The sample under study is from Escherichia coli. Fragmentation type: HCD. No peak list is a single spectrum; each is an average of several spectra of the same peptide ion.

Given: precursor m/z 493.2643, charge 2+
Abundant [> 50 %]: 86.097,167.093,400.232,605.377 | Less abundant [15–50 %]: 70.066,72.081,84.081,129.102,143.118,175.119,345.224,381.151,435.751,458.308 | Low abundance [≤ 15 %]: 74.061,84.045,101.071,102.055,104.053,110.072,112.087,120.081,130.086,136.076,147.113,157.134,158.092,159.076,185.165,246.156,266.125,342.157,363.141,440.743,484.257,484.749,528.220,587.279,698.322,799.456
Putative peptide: DAH(+57.02)FIGLR (prob. 99%)
Elemental formula: C44H68N14O12 | Calculated monoisotopic mass: 984.5141 Da | Share of listed intensity explained: 64% | Organism: Escherichia coli | Stretches of unproven order: none
Peak assignments:
ion	m/z
immonium L/I	86.10
immonium H	110.07
immonium R-NH3	112.09
immonium F	120.08
y1-NH3	158.09
a2	159.08
y1	175.12
int(AH(+57.02))	266.13
int(H(+57.02)F)	342.16
y3	345.22
b3-H2O	363.14
b3	381.15
y6++	400.23
y7++	435.75
y4	458.31
parent-H2O++	484.26
parent-NH3++	484.75
b4	528.22
y5	605.38
b6	698.32
y6	799.46